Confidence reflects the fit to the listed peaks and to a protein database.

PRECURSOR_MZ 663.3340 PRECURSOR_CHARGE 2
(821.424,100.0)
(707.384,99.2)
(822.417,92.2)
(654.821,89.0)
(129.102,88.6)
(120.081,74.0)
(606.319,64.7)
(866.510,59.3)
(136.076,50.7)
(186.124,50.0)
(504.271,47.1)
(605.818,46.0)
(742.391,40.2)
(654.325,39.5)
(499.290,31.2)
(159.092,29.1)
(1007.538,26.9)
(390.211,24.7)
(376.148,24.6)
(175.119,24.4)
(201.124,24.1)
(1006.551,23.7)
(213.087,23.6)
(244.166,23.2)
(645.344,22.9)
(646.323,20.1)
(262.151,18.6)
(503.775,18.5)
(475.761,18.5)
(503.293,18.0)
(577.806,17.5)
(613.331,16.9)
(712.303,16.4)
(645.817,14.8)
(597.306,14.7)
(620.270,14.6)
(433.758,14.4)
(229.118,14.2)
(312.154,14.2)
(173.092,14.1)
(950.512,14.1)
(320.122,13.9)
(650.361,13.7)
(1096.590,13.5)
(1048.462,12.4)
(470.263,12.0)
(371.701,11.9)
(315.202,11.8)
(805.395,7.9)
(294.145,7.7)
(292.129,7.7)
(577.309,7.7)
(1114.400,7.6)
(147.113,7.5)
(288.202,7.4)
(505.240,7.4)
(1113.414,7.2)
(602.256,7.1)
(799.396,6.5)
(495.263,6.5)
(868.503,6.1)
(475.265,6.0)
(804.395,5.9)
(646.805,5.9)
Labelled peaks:
y1 +R 175.119
y2 +S 262.151
y3 +Q 390.211
y4 +L 503.293
y5 +F 650.361
y6 +G 707.384
y7 +N[Deamidated] 822.417
y8 +K 950.512
y8++ 475.761
y9 +G 1007.538
y9++ 504.271
y10++ +F 577.806
y11++ +G 606.319
y7-H2O 804.395
y7-NH3 805.395
y9-H2O++ 495.263
y11-H2O++ 597.306
b6-NH3 602.256
precursor-H2O++ 654.325
precursor-NH3++ 654.821
internal-GK 186.124
imm F 120.081
ID: NGFGKN[Deamidated]GFLQSR (confidence 0.90); alternatively N[Deamidated]GFGKNGFLQSR (confidence 0.05)
Modifications: deamidation on N6 | Molecular formula: C58H88N18O18 | Calculated monoisotopic mass: 1324.6524 Da | Precursor mass error: +0.8 ppm | Matched intensity: 46% | Bonds covered: 11 of 11 | Protein: Vasculin-like protein 1 (GPBP1L1, Q9HC44) | Protein's organism: Homo sapiens | Order not fixed by the main ion series: none

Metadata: Sampled organism(s): Homo sapiens. The peptides come from proteins digested with trypsin. Fragmentation method: HCD.